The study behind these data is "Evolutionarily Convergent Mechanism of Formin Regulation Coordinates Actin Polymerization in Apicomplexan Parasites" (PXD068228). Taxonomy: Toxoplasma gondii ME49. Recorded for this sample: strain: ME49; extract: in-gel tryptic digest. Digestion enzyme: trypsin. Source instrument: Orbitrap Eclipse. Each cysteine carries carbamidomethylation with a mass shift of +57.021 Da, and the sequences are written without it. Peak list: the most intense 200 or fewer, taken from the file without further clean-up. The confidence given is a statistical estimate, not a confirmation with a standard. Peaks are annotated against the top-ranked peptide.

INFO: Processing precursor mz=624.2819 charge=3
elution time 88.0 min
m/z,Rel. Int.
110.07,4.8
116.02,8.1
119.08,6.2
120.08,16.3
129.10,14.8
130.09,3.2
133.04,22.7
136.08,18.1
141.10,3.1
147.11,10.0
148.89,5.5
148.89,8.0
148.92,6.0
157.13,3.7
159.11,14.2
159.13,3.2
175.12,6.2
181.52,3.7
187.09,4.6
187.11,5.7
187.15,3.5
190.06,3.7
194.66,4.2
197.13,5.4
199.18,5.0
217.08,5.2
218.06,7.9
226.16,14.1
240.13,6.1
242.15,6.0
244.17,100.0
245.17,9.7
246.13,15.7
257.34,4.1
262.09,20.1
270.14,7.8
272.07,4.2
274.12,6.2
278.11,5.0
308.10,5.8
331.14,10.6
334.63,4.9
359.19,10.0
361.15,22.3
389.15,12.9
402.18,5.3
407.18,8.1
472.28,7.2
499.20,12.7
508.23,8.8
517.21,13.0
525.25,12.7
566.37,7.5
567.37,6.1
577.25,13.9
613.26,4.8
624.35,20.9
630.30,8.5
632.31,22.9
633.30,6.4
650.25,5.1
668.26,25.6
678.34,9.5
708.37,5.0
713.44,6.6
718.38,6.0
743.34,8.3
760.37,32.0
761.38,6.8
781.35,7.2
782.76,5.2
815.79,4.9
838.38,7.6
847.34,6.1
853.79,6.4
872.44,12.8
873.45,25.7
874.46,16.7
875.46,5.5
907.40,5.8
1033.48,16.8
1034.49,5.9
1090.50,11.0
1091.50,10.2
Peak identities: y1 147.11, y2 244.17, y3 359.19, y4 472.28, y5 632.31, y6 760.37, y7 873.45, y8 1033.48, y9 1090.50, b2 262.09, b3 361.15, b4 508.23, b5 668.26, y1-H2O 129.10, y1-NH3 130.09, y2-H2O 226.16, y6-NH3 743.34, b5-H2O 650.25, int GC-CO 190.06, int GC 218.06, int LQ 242.15, int CL-CO 246.13, int CL 274.12, int FC 308.10, int CLG 331.14, int CID 389.15, int CLQ 402.18, int CVF 407.18, imm. F 120.08, imm. C(cam) 133.04, y2 13C 245.17, y7 13C 874.46, y7 13C2 875.46, y8 13C 1034.49, y9 13C 1091.50
Possible identities: {"TCVFCLGCLQCIDPK": "secure, 99%"}
Modifications: only the fixed ones; Molecular formula: C78H127N21O24S4; Theoretical neutral mass: 1869.8246 Da; Mass error: -0.4 ppm; Share of listed intensity explained: 60%; Bonds covered: 13 of 14; Protein match: RNA helicase (TGME49_256770, A0A125YSV6); Organism: Toxoplasma gondii; Residues the ladder does not order: T1-C2